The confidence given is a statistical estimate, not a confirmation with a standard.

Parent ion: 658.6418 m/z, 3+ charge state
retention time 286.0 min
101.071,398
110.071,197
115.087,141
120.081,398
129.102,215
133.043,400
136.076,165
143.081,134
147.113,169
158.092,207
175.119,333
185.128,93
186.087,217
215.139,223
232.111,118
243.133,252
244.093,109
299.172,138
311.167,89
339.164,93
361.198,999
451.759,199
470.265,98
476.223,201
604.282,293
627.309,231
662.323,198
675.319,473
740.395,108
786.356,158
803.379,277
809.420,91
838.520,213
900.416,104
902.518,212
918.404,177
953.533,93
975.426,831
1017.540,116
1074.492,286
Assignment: AAQGGLELC(cam)VGDQAQDWR [almost certain]
Chemical formula: C82H128N26O29S; Calculated monoisotopic mass: 1972.9061 Da; Error: -1.3 ppm; Bond coverage: 12 of 17; Protein match: Actin-related protein T3 (ACTRT3, Q9BYD9); Protein positions: 44-61; Protein's organism: Homo sapiens
Assigned peaks: {"y2": 361.198, "y8": 975.426, "y5": 675.319, "immonium C(cam)": 133.043, "immonium Q": 101.071, "y1": 175.119, "y4": 604.282, "y9": 1074.492, "y6": 803.379, "internal-LE": 243.133, "b7": 627.309, "internal-LE-CO": 215.139, "internal-QG": 186.087, "y1-NH3": 158.092, "y3": 476.223, "y7": 918.404, "y6-NH3": 786.356, "a2": 115.087, "b2": 143.081, "internal-DQ": 244.093, "b8": 740.395, "b9": 900.416}

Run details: The origin of the sample is Homo sapiens. Recorded for this sample: material: ejaculated spermatozoa. Digestion: trypsin. For these spectra the fragmentation method was HCD.